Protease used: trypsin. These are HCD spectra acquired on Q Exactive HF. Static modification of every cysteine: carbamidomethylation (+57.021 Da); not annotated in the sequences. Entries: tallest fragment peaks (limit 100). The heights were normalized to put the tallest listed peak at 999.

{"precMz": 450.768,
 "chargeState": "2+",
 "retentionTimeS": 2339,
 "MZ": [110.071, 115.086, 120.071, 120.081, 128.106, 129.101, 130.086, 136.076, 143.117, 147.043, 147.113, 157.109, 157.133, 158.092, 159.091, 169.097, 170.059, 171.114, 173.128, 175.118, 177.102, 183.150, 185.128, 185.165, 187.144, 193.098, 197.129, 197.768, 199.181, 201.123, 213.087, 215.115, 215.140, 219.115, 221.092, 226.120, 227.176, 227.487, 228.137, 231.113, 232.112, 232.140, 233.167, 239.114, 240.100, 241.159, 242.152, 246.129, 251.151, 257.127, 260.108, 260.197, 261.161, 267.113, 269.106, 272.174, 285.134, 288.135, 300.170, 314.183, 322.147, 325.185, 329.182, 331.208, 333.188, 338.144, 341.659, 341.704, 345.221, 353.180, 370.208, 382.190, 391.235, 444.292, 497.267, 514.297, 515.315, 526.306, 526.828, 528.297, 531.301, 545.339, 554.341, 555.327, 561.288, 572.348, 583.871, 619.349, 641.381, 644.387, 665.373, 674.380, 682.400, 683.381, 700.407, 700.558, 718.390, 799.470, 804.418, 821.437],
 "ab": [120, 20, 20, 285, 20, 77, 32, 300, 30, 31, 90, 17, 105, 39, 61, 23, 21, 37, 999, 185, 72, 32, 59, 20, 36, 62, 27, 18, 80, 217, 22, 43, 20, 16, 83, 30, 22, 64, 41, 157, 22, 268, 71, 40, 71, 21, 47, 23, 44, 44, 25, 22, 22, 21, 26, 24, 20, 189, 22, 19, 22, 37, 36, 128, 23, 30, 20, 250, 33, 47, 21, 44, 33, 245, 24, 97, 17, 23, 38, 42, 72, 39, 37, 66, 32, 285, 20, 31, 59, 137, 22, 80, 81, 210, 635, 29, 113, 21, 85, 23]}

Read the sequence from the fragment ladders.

The precursor m/z of 450.768 at charge 2+ translates to a neutral mass of 899.521 Da.

y-ion ladder, read starting at the C-terminus, from H2O plus a proton (19.018):
y1 147.113: +128.095 = K
y? 572.348: +425.235 = an unassigned stretch
y? 700.407: +128.059 = Q
y? 799.470: +99.063 = V
Delta mass, final y ion to intact peptide (MH+): 101.06 = T

The b series goes from the N-terminus, and its starting value is a proton (1.007):
b2 201.123: +200.116 = a mass that would fit L/I + S, or T + V
b3 329.182: +128.059 = Q
b? 683.381: +354.199 = an unassigned stretch
MH+ - H2O - last b ion: 199.14 = a mass that would fit A + K

Given the precursor mass, the b ion at 683.381 and the y ion at 147.113 break bonds that are 71.04 apart: A

Combined: TVQ<gap 354.199>AK. These steps give only the mass of each gap.

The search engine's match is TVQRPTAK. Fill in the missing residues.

Gap 354.199 -> RPT (354.202)
The peptide's calculated mass is 899.519 Da.

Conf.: fairly confident, 90%
Peak identities:
173.13,a(2)
700.41,y(6)
572.35,y(5)
341.70,y(6)-H2O 2+
201.12,b(2)
683.38,b(6)
147.11,y(1)
682.40,y(6)-H2O
129.10,y(1)-H2O
555.33,y(5)-NH3
554.34,y(5)-H2O
329.18,b(3)
391.24,y(7)-H2O 2+
130.09,y(1)-NH3
333.19,b(6)-H2O 2+
665.37,b(6)-H2O
799.47,y(7)